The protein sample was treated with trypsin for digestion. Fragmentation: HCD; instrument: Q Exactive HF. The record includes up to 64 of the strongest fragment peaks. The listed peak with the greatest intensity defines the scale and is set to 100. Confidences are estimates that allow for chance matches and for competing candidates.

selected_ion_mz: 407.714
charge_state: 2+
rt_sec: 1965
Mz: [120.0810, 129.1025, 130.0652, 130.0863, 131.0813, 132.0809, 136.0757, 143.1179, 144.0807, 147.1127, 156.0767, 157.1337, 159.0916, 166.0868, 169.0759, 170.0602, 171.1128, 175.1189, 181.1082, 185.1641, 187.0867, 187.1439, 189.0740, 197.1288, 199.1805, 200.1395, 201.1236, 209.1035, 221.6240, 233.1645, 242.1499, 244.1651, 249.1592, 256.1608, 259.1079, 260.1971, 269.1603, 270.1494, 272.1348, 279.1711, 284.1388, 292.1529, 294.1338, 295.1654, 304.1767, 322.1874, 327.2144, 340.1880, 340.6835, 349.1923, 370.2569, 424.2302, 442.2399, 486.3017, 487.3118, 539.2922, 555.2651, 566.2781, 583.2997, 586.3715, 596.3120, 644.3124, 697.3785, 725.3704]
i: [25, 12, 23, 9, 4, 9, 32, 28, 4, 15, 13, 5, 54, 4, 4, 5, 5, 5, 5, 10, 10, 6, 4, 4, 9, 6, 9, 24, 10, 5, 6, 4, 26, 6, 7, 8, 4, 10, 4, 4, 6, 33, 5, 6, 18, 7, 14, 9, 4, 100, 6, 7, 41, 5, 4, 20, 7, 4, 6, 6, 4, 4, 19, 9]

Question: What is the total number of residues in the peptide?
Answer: The peptide has 7 residues.

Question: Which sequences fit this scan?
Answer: GLRDPWA
Chance of being right: 0.90
Could also be: nothing close

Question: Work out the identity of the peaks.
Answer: y(5) = 644.3124, b(2) = 171.1128, b(3) = 327.2144, b(4) = 442.2399, b(4)++ = 221.6240, b(5) = 539.2922, b(5)++ = 270.1494, b(6) = 725.3704, b(4)-H2O = 424.2302, a(2) = 143.1179, a(6) = 697.3785, internal-RDPW = 555.2651, W immonium = 159.0916